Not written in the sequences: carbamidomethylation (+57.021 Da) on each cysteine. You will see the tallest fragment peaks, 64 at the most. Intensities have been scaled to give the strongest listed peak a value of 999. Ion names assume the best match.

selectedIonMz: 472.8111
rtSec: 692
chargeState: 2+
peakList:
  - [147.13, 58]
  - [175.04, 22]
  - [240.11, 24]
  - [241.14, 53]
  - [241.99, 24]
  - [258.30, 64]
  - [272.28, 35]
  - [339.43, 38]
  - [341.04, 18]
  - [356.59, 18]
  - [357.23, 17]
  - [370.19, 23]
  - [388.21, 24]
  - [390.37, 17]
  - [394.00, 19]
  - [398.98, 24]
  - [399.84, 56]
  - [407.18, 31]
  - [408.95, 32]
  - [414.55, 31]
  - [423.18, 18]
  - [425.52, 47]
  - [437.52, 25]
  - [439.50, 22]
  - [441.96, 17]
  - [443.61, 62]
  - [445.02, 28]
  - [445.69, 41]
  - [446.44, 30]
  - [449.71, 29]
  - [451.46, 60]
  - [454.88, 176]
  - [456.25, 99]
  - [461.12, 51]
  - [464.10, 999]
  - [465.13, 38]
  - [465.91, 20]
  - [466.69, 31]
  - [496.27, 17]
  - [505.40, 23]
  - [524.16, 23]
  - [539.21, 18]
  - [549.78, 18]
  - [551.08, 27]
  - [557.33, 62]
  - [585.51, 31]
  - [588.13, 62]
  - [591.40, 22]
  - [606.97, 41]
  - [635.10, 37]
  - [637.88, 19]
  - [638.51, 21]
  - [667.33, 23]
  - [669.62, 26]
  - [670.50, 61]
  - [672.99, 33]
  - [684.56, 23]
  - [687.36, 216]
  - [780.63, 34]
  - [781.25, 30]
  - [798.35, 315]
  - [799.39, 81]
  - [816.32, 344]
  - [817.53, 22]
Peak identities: y1 +K 147.13, y3 +LK 388.21, y6 +VSI 687.36, y7 +E 816.32, b5 557.33, b7 +LK 798.35, y3-H2O 370.19, b2-H2O 240.11, b2-NH3 241.14, prec-H2O^2 464.10, b7 M+1 799.39
Top hit: KEVSILKK
Conf.: very high
Modifications: none | Theoretical neutral mass: 943.6066 Da | Share of listed intensity explained: 54% | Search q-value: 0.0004 | Organism: Trichococcus patagoniensis

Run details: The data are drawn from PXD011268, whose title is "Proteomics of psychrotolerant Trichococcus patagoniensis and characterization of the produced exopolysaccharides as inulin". Source organism: Trichococcus patagoniensis. Recorded for this sample: strain: DSM 18806T; material: cells; treatment: growth at 30 °C; extract: French press lysate, in-gel tryptic digest; fraction: gel slice c. Proteins were proteolysed with trypsin. MS/MS on LTQ Orbitrap, fragmentation by CID. Fragment m/z values are accurate only to about 0.5.